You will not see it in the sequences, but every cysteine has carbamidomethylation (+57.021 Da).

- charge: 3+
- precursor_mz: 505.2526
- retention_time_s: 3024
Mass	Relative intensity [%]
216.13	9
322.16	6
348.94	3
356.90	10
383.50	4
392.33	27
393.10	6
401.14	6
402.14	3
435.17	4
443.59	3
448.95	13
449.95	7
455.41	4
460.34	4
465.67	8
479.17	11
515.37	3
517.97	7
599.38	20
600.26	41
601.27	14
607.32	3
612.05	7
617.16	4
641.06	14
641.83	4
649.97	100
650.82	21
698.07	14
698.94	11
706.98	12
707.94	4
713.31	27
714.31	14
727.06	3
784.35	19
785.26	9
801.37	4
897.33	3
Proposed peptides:
1. TNTYHIAIDYFR (99%)
Molecular formula: C70H100N18O20
Theoretical neutral mass: 1512.7361 Da
Mass error: -0.1 ppm
Intensity explained: 74%
Cleavages seen: 10 of 11
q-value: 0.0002
Neutral mass: 1512.736 Da
Residues whose order the peaks leave open: F11-R12
Peak annotations: 322.16 -> y2, 600.26 -> y4, 713.31 -> y5, 784.35 -> y6, 517.97 -> y8++, 599.38 -> y9++, 649.97 -> y10++, 706.98 -> y11++, 216.13 -> b2, 617.16 -> b5, 801.37 -> b7, 401.14 -> b7++, 515.37 -> b9++, 698.07 -> y11-H2O++, 356.90 -> b6-H2O++, 392.33 -> b7-H2O++, 448.95 -> b8-H2O++ or y7++, 601.27 -> y4 iso1, 714.31 -> y5 iso1, 785.26 -> y6 iso1

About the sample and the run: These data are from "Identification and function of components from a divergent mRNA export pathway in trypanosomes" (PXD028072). Sample species: Trypanosoma cruzi Dm28c. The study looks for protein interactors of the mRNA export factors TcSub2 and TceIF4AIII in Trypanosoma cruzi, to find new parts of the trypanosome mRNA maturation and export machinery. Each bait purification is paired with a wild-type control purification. Affinity-purified proteins were run into 4–12% NuPAGE gel, silver-stained, excised and digested in-gel with trypsin; peptides were analysed by nano LC-MS/MS on C18 with an Orbitrap (data-dependent CID). Recorded for this sample: strain: Dm28c; genotype: wild type. The proteins underwent trypsin digestion. The data come from LTQ Orbitrap XL ETD. Fragment masses are of low resolution, good to about 0.5 m/z.